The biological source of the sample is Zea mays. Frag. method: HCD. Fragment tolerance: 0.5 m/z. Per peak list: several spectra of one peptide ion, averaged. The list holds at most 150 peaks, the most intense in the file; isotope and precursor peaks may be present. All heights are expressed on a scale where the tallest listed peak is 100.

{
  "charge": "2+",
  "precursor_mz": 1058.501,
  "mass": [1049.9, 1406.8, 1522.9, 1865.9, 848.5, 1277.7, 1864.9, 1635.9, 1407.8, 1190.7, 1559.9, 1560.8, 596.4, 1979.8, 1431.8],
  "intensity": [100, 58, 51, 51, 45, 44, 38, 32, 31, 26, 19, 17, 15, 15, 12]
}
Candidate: HNTEIDESLTQYQVPADR
How sure: fairly high, 90%
Formula: C89H138N26O34
Monoisotopic mass: 2114.9869 Da
Explained intensity: 80%
Order taken from the database: H1-N2, T3-D6, L9-Q11, V14-R18
Peak identities:
848.5  y7+
1049.9  parent-H2O++
1190.7  y10+
1277.7  y11+
1406.8  y12+
1407.8  y12+ M+1
1431.8  b12+
1559.9  b13+
1560.8  b13+ M+1
1864.9  y16+
1865.9  y16+ M+1